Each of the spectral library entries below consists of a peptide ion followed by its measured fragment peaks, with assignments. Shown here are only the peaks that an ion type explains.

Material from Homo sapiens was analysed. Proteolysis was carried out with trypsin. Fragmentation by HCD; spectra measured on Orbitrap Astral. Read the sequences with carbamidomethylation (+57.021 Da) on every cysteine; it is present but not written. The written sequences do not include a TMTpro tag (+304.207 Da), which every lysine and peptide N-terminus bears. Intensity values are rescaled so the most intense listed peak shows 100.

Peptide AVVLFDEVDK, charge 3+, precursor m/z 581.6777
```text
120.081 -> 49 = immonium F,
217.081 -> 9 = int(DE-CO),
245.075 -> 19 = int(DE),
261.158 -> 6 = int(LF),
263.101 -> 12 = int(FD),
376.185 -> 13 = int(LFD),
376.251 -> 18 = b1,
451.318 -> 19 = y1,
475.319 -> 40 = b2,
566.346 -> 75 = y2,
574.386 -> 100 = b3,
687.471 -> 44 = b4,
834.534 -> 7 = b5,
949.560 -> 26 = b6
```
Posterior probability: 99%

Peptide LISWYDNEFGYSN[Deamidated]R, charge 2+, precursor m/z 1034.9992
```text
120.081 -> 16 = immonium F,
175.118 -> 62 = y1,
305.213 -> 41 = cleaved tag,
390.305 -> 25 = a1,
418.298 -> 100 = b1,
531.381 -> 16 = b2,
744.329 -> 24 = y6,
804.498 -> 19 = b4,
987.420 -> 59 = y8,
1082.591 -> 19 = b6,
1265.503 -> 18 = y10,
1538.615 -> 24 = y12,
1651.699 -> 55 = y13
```
Posterior probability: 95%